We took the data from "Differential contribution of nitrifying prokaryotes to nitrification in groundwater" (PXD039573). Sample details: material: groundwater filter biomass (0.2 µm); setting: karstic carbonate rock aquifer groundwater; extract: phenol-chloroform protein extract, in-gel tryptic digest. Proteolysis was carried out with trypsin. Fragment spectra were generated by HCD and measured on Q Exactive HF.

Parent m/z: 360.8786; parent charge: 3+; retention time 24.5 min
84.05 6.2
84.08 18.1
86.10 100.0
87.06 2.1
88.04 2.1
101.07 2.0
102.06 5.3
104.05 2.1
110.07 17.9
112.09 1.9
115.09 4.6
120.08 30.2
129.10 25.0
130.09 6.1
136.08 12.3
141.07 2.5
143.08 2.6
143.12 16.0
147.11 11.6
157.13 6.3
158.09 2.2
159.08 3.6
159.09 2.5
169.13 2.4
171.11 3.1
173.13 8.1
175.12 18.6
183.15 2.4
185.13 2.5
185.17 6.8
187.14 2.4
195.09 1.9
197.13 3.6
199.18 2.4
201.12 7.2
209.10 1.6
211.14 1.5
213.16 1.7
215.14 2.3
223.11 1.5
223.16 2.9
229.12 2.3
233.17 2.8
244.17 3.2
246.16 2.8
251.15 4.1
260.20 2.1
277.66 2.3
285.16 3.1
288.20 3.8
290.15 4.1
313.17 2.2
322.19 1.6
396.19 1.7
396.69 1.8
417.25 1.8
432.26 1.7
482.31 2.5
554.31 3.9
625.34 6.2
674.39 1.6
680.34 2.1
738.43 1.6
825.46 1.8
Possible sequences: {"LAASIAHEIR": "99%"}
Calculated monoisotopic mass: 1079.6087 Da
Share of listed intensity explained: 52%
Backbone bonds with an ion: 8 of 9
Observed mass: 1079.614 Da
Order not fixed by the main ion series: L1-A2
Fragment assignments:
immonium L/I 86.10
y1 175.12
immonium H 110.07
SI-CO internal 173.13
SI internal 201.12
a2 157.13
immonium E-H2O 84.05
y5 625.34
immonium E 102.06
AA-CO internal 115.09
y4 554.31
y2 288.20
AS internal 159.08
AA internal 143.08
b2 185.13
AS-H2O internal 141.07
y4 2+ 277.66
y1-NH3 158.09
y5 2+ 313.17
immonium R-NH3 112.09
y3 417.25
y7 825.46
IAH internal 322.19
AH internal 209.10
y6 738.43